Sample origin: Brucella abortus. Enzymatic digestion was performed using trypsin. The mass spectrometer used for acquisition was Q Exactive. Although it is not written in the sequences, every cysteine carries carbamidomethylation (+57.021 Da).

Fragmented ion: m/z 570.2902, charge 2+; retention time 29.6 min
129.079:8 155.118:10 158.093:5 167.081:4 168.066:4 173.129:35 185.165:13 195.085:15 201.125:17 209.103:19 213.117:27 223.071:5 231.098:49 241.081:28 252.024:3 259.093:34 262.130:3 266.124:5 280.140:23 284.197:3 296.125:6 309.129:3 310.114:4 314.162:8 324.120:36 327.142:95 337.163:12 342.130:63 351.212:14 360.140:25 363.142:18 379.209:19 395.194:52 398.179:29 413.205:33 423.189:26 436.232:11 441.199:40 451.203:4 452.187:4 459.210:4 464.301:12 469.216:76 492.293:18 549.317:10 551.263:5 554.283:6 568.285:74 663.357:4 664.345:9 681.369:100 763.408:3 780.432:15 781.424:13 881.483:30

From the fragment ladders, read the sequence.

Converting the precursor at m/z 570.2902 (2+) to neutral mass gives 1138.566 Da.

Starting from water plus a proton (19.018), the y series reads from the C-terminus:
y? 327.142: +308.124 = a stretch of undetermined residues
y? 398.179: +71.037 = A
y? 469.216: +71.037 = A
y? 568.285: +99.069 = V
y? 681.369: +113.084 = L/I
y? 780.432: +99.063 = V
y? 881.483: +101.051 = T
Taking the last y ion from MH+ leaves 258.09 = maybe E + E

In the b series, reading runs from the N-terminus and begins at a proton (1.007):
b2 259.093: +258.086 = maybe E + E
b3 360.140: +101.047 = T
b4 459.210: +99.070 = V

What the steps support is {258.086}TVLVAA{308.124}; they leave the rest open. L is written for L/I.

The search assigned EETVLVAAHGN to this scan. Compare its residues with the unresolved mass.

The gap of 258.086 is EE, calculated 258.085.
The gap of 308.124 is HGN, calculated 308.123.
Peptide mass: 1138.562 Da (calculated).

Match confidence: high, 99%
Annotation: y7 = 681.369 | y3 = 327.142 | y5 = 469.216 | y6 = 568.285 | b3-H2O = 342.130 | a2 = 231.098 | b4-H2O = 441.199 | TV-CO internal = 173.129 | b2 = 259.093 | y9 = 881.483 | y4 = 398.179 | b2-H2O = 241.081 | b3 = 360.140 | AAH internal = 280.140 | VAAH internal = 379.209 | AH internal = 209.103 | TV internal = 201.125 | y8 = 780.432 | AAHG internal = 337.163 | y7-NH3 = 664.345 | b5-H2O = 554.283 | AHG internal = 266.124 | y6-NH3 = 551.263 | b4 = 459.210 | y3-NH3 = 310.114 | y5-NH3 = 452.187 | y3-H2O = 309.129 | LVA internal = 284.197 | y8-NH3 = 763.408